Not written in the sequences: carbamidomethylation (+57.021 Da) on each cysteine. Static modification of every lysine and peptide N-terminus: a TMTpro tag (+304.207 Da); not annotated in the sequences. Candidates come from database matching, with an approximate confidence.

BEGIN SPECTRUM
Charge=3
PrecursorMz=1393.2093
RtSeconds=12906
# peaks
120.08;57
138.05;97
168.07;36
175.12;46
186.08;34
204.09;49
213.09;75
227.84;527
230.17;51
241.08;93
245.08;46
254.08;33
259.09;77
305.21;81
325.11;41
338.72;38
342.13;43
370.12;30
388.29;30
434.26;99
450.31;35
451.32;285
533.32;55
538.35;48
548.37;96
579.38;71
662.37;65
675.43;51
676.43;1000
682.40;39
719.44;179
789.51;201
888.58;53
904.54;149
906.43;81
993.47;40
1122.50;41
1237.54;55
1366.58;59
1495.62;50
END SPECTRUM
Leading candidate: EVEEDSEDEEM(ox)S(ph)EDEEDDS(ph)S(ph)GEEVVIPQK
Conf.: 80%
Close rivals: none of these (20%)
Peak assignments: 241.08: internal EE-H2O; 245.08: internal ED; 259.09: internal EE; 305.21: whole tag; 338.72: y3++; 434.26: b1; 451.32: y1; 533.32: b2; 579.38: y2; 662.37: b3; 676.43: y3; 789.51: y4; 888.58: y5; 906.43: b5; 993.47: b6; 1122.50: b7; 1237.54: b8; 1366.58: b9; 1495.62: b10

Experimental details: Species: Homo sapiens. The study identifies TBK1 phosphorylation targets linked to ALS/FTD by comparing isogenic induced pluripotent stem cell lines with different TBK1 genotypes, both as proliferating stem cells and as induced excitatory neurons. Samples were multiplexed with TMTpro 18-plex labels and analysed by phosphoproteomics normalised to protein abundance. Digest: trypsin. Fragmented by HCD.